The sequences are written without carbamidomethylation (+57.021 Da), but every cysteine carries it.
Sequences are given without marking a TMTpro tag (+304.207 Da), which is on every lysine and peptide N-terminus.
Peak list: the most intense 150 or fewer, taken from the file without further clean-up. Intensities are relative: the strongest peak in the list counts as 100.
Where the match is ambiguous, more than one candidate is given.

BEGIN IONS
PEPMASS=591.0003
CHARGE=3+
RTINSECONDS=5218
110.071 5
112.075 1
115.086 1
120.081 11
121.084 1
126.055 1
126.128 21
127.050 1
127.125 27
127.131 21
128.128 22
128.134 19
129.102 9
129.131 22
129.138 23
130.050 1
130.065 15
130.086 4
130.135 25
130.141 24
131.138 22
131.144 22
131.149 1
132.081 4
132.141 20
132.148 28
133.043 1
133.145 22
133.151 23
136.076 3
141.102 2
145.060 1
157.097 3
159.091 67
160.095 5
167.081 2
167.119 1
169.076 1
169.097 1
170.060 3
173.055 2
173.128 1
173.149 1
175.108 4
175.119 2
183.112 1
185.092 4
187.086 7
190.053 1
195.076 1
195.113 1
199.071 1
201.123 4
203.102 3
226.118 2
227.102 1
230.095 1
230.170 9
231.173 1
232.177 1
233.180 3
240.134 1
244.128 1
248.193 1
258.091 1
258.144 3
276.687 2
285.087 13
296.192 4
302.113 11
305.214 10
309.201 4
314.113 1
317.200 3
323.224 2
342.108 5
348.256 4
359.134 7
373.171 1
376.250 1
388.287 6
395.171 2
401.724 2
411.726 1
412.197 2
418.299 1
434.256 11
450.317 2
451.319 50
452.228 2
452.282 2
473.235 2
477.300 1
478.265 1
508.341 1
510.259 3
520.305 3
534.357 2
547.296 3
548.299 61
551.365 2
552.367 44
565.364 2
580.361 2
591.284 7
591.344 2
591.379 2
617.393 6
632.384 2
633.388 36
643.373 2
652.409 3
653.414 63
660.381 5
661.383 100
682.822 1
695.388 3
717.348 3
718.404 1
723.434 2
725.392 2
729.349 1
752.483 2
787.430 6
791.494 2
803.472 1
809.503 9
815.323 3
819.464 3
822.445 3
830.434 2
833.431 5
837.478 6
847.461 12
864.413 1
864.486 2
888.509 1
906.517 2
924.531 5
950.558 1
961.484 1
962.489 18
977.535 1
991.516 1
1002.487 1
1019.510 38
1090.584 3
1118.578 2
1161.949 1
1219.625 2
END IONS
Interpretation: ENIWDGVTTK, 0.99
Modified residues: only the fixed ones | Monoisotopic mass: 1769.9809 Da | Precursor mass error: -1.0 ppm | Bonds covered: 9 of 9
Marked peaks:
| m/z | ion |
|---|---|
| 451.319 | y1 |
| 552.367 | y2 |
| 276.687 | y2^2+ |
| 653.414 | y3 |
| 752.483 | y4 |
| 809.503 | y5 |
| 924.531 | y6 |
| 434.256 | b1 |
| 548.299 | b2 |
| 661.383 | b3 |
| 847.461 | b4 |
| 962.489 | b5 |
| 1019.510 | b6 |
| 1118.578 | b7 |
| 1219.625 | b8 |
| 534.357 | y2-18 |
| 791.494 | y5-18 |
| 906.517 | y6-18 |
| 547.296 | y7-17^2+ |
| 643.373 | b3-18 |
| 830.434 | b4-17 |
| 1002.487 | b6-17 |
| 520.305 | a2 |
| 633.388 | a3 |
| 819.464 | a4 |
| 991.516 | a6 |
| 1090.584 | a7 |
| 129.102 | int GV-28 |
| 145.060 | int DG-28 |
| 157.097 | int GV |
| 173.055 | int DG |
| 173.128 | int VT-28 |
| 175.108 | int TT-28 |
| 183.112 | int VT-18 |
| 185.092 | int TT-18 |
| 201.123 | int VT |
| 203.102 | int TT |
| 240.134 | int GVT-18 |
| 258.144 | int GVT |
| 302.113 | int WD |
| 359.134 | int WDG |
| 373.171 | int DGVT |
| 159.091 | imm(W) |
| 305.214 | tag ion |
| 126.128 | tag reporter |
| 127.125 | tag reporter |
| 127.131 | tag reporter |
| 128.128 | tag reporter |
| 128.134 | tag reporter |
| 129.131 | tag reporter |
| 129.138 | tag reporter |
| 130.135 | tag reporter |
| 130.141 | tag reporter |
| 131.138 | tag reporter |
| 131.144 | tag reporter |
| 131.149 | tag reporter |
| 132.141 | tag reporter |
| 132.148 | tag reporter |
| 133.145 | tag reporter |
| 133.151 | tag reporter |
| 160.095 | imm(W) M+1 |

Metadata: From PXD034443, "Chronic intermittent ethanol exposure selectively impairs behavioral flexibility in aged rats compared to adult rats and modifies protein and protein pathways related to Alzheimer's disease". The sample analysed here came from Rattus norvegicus. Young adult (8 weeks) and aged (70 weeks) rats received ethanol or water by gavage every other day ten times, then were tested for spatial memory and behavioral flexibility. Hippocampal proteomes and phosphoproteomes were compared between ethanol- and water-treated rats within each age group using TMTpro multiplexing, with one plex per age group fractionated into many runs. Experimental condition: material: hippocampus; time: aged (70 weeks old at start); extract: phosphopeptide enrichment; tmt mix: ethanol gavage and water gavage rats; fraction: 4. The sample was digested using trypsin. Run on Q Exactive HF.